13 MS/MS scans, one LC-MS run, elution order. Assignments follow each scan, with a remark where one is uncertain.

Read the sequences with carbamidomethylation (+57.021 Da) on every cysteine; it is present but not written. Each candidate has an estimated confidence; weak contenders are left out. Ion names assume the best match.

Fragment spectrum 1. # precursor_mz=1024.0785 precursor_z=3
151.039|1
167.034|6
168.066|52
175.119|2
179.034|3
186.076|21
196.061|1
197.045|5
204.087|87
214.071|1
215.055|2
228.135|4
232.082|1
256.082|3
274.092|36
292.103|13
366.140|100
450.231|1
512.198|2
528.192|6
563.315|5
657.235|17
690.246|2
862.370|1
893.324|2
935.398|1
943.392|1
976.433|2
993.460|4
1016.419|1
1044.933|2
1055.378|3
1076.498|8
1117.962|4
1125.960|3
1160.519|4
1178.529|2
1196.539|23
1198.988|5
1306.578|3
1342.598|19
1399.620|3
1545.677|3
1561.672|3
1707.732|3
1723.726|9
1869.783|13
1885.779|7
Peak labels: 175.12 -> y(1) +R | 450.23 -> y(4) +SST | 563.32 -> y(5) +I | 168.07 -> HexNAc-2H2O oxonium | 186.08 -> HexNAc-H2O oxonium | 204.09 -> HexNAc oxonium | 366.14 -> HexHexNAc oxonium | 512.20 -> HexHexNAcFuc oxonium | 528.19 -> Hex2HexNAc oxonium | 862.37 -> Y4^2+ | 943.39 -> Y5^2+ | 993.46 -> Y0 | 1196.54 -> Y1 | 1342.60 -> Y1+Fuc | 1399.62 -> Y2 | 1545.68 -> Y2+Fuc | 1561.67 -> Y3 | 1723.73 -> Y4 | 1885.78 -> Y5
Potential peptides:
1. NNSDISSTR plus an N-glycan near 2077 Da; its composition is open [0.90]

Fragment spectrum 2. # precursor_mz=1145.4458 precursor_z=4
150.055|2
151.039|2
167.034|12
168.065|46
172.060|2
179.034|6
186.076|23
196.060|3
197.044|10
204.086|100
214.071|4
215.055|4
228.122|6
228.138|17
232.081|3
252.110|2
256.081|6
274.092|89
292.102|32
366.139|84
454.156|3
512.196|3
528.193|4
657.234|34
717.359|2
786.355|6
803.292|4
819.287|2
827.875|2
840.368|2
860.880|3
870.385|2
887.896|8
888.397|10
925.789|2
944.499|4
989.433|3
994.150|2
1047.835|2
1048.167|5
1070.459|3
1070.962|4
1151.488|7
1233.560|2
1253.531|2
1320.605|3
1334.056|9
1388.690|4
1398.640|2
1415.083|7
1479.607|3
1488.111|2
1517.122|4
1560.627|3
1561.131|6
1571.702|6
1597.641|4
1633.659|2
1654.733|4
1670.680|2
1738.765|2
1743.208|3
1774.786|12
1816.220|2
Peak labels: 944.50 -> y(8) | 1233.56 -> y(10) +CE | 1320.61 -> y(11) +S | 252.11 -> b(2) +NH | 168.07 -> HexNAc-2H2O oxonium | 186.08 -> HexNAc-H2O oxonium | 204.09 -> HexNAc oxonium | 274.09 -> NeuAc-H2O oxonium | 292.10 -> NeuAc oxonium | 366.14 -> HexHexNAc oxonium | 512.20 -> HexHexNAcFuc oxonium | 528.19 -> Hex2HexNAc oxonium | 657.23 -> HexHexNAcNeuAc oxonium | 786.36 -> Y0^2+ | 887.90 -> Y1^2+ | 989.43 -> Y2^2+ | 1070.46 -> Y3^2+ | 1151.49 -> Y4^2+ | 1571.70 -> Y0 | 1774.79 -> Y1 | 888.40 -> Y1^2+ isotope | 1070.96 -> Y3^2+ isotope
Potential peptides:
1. N[+3007.0580]HSCEPCQTLAVR [0.90]
Modifications: an N-glycan of composition HexNAc5Hex6Fuc1NeuAc3 on N1
Matched intensity: 74%

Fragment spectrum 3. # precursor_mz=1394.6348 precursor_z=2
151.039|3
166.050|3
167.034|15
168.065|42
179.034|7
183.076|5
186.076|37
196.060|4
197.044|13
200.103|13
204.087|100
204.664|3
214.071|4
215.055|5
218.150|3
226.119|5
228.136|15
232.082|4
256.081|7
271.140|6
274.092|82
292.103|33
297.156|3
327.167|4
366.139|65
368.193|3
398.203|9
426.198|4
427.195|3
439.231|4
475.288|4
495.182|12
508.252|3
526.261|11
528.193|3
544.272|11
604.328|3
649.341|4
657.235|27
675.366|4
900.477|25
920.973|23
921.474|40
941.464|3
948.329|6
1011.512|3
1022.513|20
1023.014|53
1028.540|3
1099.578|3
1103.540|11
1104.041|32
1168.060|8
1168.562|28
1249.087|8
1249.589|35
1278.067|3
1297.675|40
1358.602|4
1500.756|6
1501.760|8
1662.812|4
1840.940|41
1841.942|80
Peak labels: 218.15 -> y(2) +AK | 475.29 -> y(5) +GSL | 604.33 -> y(6) +E | 675.37 -> y(7) +A | 900.48 -> y(9) +PQ | 1028.54 -> y(10) +Q | 1099.58 -> y(11) +A | 1297.68 -> y(13) +PT | 649.34 -> y(13)^2+ | 200.10 -> b(2) +AQ | 271.14 -> b(3) +A | 544.27 -> b(6) +SSV | 941.46 -> b(10) | 1011.51 -> y(10)-NH3 | 183.08 -> b(2)-NH3 | 427.20 -> b(5)-H2O | 526.26 -> b(6)-H2O | 168.07 -> HexNAc-2H2O oxonium | 186.08 -> HexNAc-H2O oxonium | 204.09 -> HexNAc oxonium | 274.09 -> NeuAc-H2O oxonium | 292.10 -> NeuAc oxonium | 366.14 -> HexHexNAc oxonium | 657.24 -> HexHexNAcNeuAc oxonium | 920.97 -> Y0^2+ | 1022.51 -> Y1^2+ | 1840.94 -> Y0 | 226.12 -> QP internal | 297.16 -> AQP internal | 398.20 -> PTAQ internal | 426.20 -> PQAE internal | 921.47 -> Y0^2+ isotope | 1841.94 -> Y0 isotope
Potential peptides:
1. AQASSVPTAQPQAEGSLAK with O-linked sugar of composition HexNAc1Hex1NeuAc2 (+947.323 Da); the site is not settled [0.90]

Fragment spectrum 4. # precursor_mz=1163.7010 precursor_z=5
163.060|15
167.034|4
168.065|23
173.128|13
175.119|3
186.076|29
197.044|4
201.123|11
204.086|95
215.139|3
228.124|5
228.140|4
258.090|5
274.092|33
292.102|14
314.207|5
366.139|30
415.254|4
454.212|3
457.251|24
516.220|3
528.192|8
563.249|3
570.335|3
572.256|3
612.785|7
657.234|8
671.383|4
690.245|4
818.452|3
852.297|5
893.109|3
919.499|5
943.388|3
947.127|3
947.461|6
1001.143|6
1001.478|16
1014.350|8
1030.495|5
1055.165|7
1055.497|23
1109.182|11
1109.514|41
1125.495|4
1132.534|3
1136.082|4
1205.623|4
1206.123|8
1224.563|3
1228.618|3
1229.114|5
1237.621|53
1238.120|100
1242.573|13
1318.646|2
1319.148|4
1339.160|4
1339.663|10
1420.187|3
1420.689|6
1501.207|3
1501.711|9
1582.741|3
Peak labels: 175.12 -> y(1) +R | 457.25 -> y(4) +PAN | 570.34 -> y(5) +I | 671.38 -> y(6) +T | 818.45 -> y(7) +F | 919.50 -> y(8) +T | 201.12 -> b(2) +TV | 314.21 -> b(3) +L | 415.25 -> b(4) +T | 1318.65 -> y(12)-H2O | 173.13 -> a(2) | 168.07 -> HexNAc-2H2O oxonium | 186.08 -> HexNAc-H2O oxonium | 204.09 -> HexNAc oxonium | 274.09 -> NeuAc-H2O oxonium | 292.10 -> NeuAc oxonium | 366.14 -> HexHexNAc oxonium | 528.19 -> Hex2HexNAc oxonium | 657.23 -> HexHexNAcNeuAc oxonium | 893.11 -> Y2^3+ | 947.13 -> Y3^3+ | 1001.14 -> Y4^3+ | 1055.17 -> Y5^3+ | 1136.08 -> Y0^2+ | 1237.62 -> Y1^2+ | 1339.16 -> Y2^2+ | 1420.19 -> Y3^2+ | 1501.21 -> Y4^2+ | 215.14 -> LT internal | 947.46 -> Y3^3+ isotope | 1001.48 -> Y4^3+ isotope | 1055.50 -> Y5^3+ isotope | 1238.12 -> Y1^2+ isotope | 1339.66 -> Y2^2+ isotope | 1420.69 -> Y3^2+ isotope | 1501.71 -> Y4^2+ isotope
Potential peptides:
1. TVLTPATNHM[+15.9949]GNVTFTIPANR with an N-glycan of about 3543 Da, composition not settled [0.90]

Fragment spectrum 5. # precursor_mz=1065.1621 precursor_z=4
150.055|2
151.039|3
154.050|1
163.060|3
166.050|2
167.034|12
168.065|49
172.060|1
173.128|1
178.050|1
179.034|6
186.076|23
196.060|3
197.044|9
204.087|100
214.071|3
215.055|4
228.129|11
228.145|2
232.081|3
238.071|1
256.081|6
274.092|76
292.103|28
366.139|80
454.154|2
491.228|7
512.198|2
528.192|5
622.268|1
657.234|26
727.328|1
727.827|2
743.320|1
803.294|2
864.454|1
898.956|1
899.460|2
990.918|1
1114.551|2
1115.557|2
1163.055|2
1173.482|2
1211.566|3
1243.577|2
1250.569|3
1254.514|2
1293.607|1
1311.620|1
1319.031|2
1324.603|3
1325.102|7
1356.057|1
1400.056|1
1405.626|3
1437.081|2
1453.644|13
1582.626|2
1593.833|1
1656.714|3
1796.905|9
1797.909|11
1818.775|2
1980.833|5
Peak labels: 491.23 -> y(4) | 622.27 -> y(5) +M | 743.32 -> b(7)-NH3 | 168.07 -> HexNAc-2H2O oxonium | 186.08 -> HexNAc-H2O oxonium | 204.09 -> HexNAc oxonium | 274.09 -> NeuAc-H2O oxonium | 292.10 -> NeuAc oxonium | 366.14 -> HexHexNAc oxonium | 512.20 -> HexHexNAcFuc oxonium | 528.19 -> Hex2HexNAc oxonium | 657.23 -> HexHexNAcNeuAc oxonium | 727.33 -> Y1^2+ | 990.92 -> Y4^2+ | 1250.57 -> Y0 | 1453.64 -> Y1 | 1656.71 -> Y2 | 1818.78 -> Y3 | 1980.83 -> Y4 | 727.83 -> Y1^2+ isotope
Potential peptides:
1. LGN[+3007.0580]WSAMPSCK [0.90]
Modifications: an N-glycan of composition HexNAc5Hex6Fuc1NeuAc3 on N3
Matched intensity: 75%

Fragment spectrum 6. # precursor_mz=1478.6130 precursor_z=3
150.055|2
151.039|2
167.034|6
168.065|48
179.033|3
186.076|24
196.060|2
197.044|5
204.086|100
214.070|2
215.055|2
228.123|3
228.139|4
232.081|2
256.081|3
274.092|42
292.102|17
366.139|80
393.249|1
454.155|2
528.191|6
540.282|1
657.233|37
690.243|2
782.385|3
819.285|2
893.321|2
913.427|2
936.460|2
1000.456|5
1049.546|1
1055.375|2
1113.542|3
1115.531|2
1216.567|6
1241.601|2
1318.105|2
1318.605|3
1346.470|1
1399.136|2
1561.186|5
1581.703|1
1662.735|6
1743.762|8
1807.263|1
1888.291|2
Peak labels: 393.25 -> y(3) +FVK | 540.28 -> y(4) +M[+15.9949] | 782.39 -> y(7) +GNA | 913.43 -> y(8) +M | 1000.46 -> y(9) +S | 1113.54 -> y(10) +L | 1241.60 -> y(11) +Q | 936.46 -> y(9)-CH4SO | 1049.55 -> y(10)-CH4SO | 168.07 -> HexNAc-2H2O oxonium | 186.08 -> HexNAc-H2O oxonium | 204.09 -> HexNAc oxonium | 274.09 -> NeuAc-H2O oxonium | 292.10 -> NeuAc oxonium | 366.14 -> HexHexNAc oxonium | 528.19 -> Hex2HexNAc oxonium | 657.23 -> HexHexNAcNeuAc oxonium | 1216.57 -> Y1^2+ | 1318.11 -> Y2^2+ | 1399.14 -> Y3^2+ | 1561.19 -> Y5^2+ | 1318.61 -> Y2^2+ isotope
Potential peptides:
1. TLN[+2204.7724]QSSDELQLSMGNAM[+15.9949]FVK [0.90]
Modifications: an N-glycan of composition HexNAc4Hex5NeuAc2 on N3 and oxidation on M17
Matched intensity: 86%

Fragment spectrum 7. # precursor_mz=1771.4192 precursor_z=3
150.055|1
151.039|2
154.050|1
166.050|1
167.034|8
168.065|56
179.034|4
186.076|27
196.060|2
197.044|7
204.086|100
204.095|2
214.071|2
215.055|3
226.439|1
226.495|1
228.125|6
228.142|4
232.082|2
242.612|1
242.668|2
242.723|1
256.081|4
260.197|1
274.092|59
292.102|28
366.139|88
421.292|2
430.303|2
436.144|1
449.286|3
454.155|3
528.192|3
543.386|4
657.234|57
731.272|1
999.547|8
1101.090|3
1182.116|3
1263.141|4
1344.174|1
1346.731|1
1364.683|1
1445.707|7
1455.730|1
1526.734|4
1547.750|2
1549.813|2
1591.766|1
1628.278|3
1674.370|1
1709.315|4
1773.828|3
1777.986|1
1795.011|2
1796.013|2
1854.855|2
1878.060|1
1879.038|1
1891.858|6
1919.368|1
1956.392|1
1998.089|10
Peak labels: 260.20 -> y(2) +IK | 430.30 -> y(4) +GL | 543.39 -> y(5) +I | 1346.73 -> y(12) | 449.29 -> b(4) | 421.29 -> a(4) | 168.07 -> HexNAc-2H2O oxonium | 186.08 -> HexNAc-H2O oxonium | 204.09 -> HexNAc oxonium | 274.09 -> NeuAc-H2O oxonium | 292.10 -> NeuAc oxonium | 366.14 -> HexHexNAc oxonium | 528.19 -> Hex2HexNAc oxonium | 657.23 -> HexHexNAcNeuAc oxonium | 999.55 -> Y1^2+ | 1101.09 -> Y2^2+ | 1182.12 -> Y3^2+ | 1263.14 -> Y4^2+ | 1344.17 -> Y5^2+ | 1795.01 -> Y0 | 1998.09 -> Y1 | 1796.01 -> Y0 isotope
Potential peptides:
1. VVLHPN[+3517.2277]YSQVDIGLIK [0.90]
Modifications: an N-glycan of composition HexNAc6Hex7NeuAc4 on N6
Matched intensity: 82%

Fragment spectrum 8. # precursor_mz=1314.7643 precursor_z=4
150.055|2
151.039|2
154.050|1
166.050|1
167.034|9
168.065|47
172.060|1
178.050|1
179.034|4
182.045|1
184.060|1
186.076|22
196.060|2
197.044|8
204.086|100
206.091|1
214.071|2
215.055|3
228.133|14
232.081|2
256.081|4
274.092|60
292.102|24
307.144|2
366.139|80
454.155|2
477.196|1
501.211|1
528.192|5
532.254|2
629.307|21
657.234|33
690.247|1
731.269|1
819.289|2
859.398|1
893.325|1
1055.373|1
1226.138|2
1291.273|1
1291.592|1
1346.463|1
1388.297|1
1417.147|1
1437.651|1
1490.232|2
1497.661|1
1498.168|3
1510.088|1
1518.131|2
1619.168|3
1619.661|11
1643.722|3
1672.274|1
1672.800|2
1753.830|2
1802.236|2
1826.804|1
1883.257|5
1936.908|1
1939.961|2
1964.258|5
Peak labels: nothing assigned
Potential peptides: no peptide assigned

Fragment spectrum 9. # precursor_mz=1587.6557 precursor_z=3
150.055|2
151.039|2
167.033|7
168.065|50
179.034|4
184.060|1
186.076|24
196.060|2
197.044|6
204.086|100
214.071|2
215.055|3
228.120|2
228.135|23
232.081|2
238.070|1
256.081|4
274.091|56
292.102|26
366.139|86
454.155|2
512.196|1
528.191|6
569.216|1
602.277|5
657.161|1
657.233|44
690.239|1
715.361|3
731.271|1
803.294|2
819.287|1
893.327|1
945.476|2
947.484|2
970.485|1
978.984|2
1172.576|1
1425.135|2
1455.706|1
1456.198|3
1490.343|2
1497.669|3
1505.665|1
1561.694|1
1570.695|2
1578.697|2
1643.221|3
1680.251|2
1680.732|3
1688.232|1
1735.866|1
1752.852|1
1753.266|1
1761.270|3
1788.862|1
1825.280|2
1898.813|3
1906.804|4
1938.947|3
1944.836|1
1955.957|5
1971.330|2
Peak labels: nothing assigned
Potential peptides: not identified

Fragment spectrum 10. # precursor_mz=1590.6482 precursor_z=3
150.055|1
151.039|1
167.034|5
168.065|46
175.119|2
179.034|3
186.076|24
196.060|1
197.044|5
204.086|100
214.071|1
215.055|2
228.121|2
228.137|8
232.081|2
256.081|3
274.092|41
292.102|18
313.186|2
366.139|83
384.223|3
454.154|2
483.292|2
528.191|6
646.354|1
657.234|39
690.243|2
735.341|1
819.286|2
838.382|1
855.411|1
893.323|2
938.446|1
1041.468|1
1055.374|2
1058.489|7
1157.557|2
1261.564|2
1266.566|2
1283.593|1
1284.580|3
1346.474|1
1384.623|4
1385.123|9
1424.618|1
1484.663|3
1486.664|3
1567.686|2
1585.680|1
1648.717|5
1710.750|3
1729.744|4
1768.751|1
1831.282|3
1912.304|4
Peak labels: nothing assigned
Potential peptides: not identified

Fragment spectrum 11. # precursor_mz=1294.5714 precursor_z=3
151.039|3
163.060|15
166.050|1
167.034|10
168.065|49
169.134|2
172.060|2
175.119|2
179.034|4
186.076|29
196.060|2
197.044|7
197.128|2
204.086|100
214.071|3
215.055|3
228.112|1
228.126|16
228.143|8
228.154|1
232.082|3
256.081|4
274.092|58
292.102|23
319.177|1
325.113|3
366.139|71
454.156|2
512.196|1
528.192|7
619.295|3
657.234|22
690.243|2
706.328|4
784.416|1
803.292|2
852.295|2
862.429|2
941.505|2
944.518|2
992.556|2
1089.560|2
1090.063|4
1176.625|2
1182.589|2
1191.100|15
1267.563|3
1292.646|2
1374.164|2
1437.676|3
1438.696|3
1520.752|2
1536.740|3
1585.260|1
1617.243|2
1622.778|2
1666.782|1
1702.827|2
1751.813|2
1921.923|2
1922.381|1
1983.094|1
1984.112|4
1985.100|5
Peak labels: 175.12 -> y(1) +R | 619.30 -> y(5) | 706.33 -> y(6) +S | 944.52 -> b(10) | 168.07 -> HexNAc-2H2O oxonium | 186.08 -> HexNAc-H2O oxonium | 204.09 -> HexNAc oxonium | 366.14 -> HexHexNAc oxonium | 528.19 -> Hex2HexNAc oxonium | 1089.56 -> Y0^2+ | 1191.10 -> Y1^2+ | 1292.65 -> Y2^2+ | 1090.06 -> Y0^2+ isotope
Potential peptides:
1. AGAFLGLTNVAVMNLSGNCLR, glycosylated (about 1703 Da of glycan, composition uncertain), taking the precursor as the M+1 isotope peak [0.90]

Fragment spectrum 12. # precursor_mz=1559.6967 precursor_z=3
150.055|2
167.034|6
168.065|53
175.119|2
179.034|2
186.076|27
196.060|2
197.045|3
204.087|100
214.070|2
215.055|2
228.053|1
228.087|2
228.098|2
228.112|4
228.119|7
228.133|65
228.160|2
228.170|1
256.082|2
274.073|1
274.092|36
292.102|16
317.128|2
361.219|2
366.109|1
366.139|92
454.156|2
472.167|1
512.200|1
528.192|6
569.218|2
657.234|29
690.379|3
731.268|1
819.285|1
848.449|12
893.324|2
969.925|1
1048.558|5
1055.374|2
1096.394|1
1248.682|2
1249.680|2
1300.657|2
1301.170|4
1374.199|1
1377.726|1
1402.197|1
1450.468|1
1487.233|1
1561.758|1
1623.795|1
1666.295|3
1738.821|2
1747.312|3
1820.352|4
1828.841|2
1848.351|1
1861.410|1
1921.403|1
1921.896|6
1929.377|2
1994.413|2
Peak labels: 175.12 -> y(1) +R | 361.22 -> y(3) +SV | 690.38 -> y(6) +SLE | 848.45 -> y(8) +SA | 1048.56 -> y(10) +TV | 1248.68 -> y(12) +TV | 1377.73 -> y(13) +E | 317.13 -> b(3) +GCV | 168.07 -> HexNAc-2H2O oxonium | 186.08 -> HexNAc-H2O oxonium | 204.09 -> HexNAc oxonium | 366.14 -> HexHexNAc oxonium | 512.20 -> HexHexNAcFuc oxonium | 528.19 -> Hex2HexNAc oxonium | 1300.66 -> Y1^2+ | 1402.20 -> Y2^2+ | 228.13 -> LN internal | 1249.68 -> y(12) isotope | 1301.17 -> Y1^2+ isotope
Potential peptides:
1. GCVLLSYLNETVTVSASLESVR, glycosylated (about 2280 Da of glycan, composition uncertain) [0.90]

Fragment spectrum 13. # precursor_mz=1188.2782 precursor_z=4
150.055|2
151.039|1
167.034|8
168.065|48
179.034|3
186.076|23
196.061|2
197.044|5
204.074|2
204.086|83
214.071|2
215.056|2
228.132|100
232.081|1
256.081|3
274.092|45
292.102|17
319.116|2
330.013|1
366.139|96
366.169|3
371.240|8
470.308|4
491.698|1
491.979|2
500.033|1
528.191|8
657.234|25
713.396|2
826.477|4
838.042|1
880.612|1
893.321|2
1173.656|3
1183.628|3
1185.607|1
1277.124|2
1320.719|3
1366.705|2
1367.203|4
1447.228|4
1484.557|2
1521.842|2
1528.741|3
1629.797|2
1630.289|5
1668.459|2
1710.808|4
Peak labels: 371.24 -> y(3) +PVR | 470.31 -> y(4) +V | 713.40 -> y(6) +QD | 826.48 -> y(7) +L | 1173.66 -> y(10) +FTV | 1320.72 -> y(11) +F | 168.07 -> HexNAc-2H2O oxonium | 186.08 -> HexNAc-H2O oxonium | 204.09 -> HexNAc oxonium | 274.09 -> NeuAc-H2O oxonium | 292.10 -> NeuAc oxonium | 366.14 -> HexHexNAc oxonium | 528.19 -> Hex2HexNAc oxonium | 657.23 -> HexHexNAcNeuAc oxonium | 1183.63 -> Y1^2+ | 1447.23 -> Y4^2+
Potential peptides:
1. VSNQTLSLFFTVLQDVPVR plus an N-glycan near 2587 Da; its composition is open [0.90]

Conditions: Recorded for this sample: material: serum. Peptides were produced with trypsin as the protease. Fragmentation method: HCD.